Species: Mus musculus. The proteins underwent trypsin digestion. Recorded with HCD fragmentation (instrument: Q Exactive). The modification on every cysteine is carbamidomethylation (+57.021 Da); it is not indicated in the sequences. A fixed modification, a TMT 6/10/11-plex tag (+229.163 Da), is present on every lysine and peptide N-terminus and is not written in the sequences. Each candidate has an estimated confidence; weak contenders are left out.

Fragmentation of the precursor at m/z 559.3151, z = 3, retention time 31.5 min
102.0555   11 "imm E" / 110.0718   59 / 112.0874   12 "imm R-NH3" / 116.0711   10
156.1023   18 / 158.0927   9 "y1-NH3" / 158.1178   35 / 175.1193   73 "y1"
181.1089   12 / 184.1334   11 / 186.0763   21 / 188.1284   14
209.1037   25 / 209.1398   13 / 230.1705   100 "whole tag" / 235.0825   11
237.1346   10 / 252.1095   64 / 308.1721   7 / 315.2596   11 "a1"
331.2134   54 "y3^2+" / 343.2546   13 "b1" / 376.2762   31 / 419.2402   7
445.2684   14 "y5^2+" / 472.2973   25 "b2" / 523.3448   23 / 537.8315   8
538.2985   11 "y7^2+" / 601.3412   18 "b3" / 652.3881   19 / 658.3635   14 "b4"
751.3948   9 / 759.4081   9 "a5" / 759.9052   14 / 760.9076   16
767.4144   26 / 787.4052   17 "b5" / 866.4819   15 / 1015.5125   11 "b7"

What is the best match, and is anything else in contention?
IEEGELDKER
P(correct): 99%
Close rivals: none in contention

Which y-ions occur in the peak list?
y1, y3, y5 and y7.

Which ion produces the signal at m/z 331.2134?
What appears at m/z 331.2134 is y3^2+, namely the last 3 residues (KER), charge 2+.

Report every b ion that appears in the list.
b1, b2, b3, b4, b5 and b7.